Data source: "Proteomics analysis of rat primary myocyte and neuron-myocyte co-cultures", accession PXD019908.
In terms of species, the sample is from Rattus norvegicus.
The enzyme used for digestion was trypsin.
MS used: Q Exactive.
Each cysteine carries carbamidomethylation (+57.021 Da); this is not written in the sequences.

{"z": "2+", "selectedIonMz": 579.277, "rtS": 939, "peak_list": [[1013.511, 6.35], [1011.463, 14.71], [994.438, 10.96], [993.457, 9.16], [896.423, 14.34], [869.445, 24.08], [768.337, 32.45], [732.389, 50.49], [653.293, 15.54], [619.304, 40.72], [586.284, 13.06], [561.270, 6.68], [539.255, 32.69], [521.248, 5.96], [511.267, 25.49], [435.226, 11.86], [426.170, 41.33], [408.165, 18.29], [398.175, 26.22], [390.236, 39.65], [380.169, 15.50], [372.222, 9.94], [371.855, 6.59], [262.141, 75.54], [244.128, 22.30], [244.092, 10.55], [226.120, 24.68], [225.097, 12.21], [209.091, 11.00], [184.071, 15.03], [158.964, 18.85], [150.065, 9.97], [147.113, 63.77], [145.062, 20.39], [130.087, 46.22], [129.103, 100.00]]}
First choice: GSGSHLNDKDK [fairly confident, 90%]
Formula: C46H76N16O19; Monoisotopic mass: 1156.5473 Da; Bonds covered: 8 of 10; Protein's organism: Rattus norvegicus
Annotation:
129.10: y_1-H2O
130.09: y_1-NH3
145.06: b_2
147.11: y_1
184.07: b_3-H2O
225.10: internal-SH
244.13: y_2-H2O
262.14: y_2
372.22: y_3-H2O
390.24: y_3
408.17: b_5-H2O
426.17: b_5
435.23: y_7++
511.27: a_6
521.25: b_6-H2O
539.26: b_6
619.30: y_5
653.29: b_7
732.39: y_6
768.34: b_8
869.45: y_7
896.42: b_9
993.46: b_10-H2O
994.44: b_10-NH3
1011.46: b_10
1013.51: y_9